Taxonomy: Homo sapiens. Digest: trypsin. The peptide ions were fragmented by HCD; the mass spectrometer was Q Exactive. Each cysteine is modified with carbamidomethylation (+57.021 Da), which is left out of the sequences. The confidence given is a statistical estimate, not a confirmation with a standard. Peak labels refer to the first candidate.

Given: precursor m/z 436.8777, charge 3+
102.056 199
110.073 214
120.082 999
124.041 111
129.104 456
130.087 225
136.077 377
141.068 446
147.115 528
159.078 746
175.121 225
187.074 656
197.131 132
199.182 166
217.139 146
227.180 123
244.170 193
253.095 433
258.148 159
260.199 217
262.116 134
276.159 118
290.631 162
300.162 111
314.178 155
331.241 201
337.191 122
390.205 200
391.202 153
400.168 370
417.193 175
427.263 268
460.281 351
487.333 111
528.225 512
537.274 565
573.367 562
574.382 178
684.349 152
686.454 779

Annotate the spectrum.
147.115 is y1 +K, 276.159 is y2 +E, 390.205 is y3 +N, 537.274 is y4 +F, 684.349 is y5 +F, 391.202 is y6^2 +P, 253.095 is b2 +DH, 400.168 is b3 +F, 528.225 is b4 +Q, 129.104 is y1-H2O, 130.087 is y1-NH3, 258.148 is y2-H2O, 102.056 is E immonium, 110.073 is H immonium, 120.082 is F immonium

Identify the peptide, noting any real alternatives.
DHFQPFFNEK (prob. 0.99)

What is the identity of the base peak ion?
The signal at m/z 120.082 corresponds to F immonium, namely the immonium ion of phenylalanine.

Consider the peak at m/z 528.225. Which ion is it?
The ion b4 accounts for m/z 528.225: the first 4 residues (DHFQ), charge 1+.

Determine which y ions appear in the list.
y1, y2, y3, y4, y5 and y6.

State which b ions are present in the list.
b2, b3 and b4.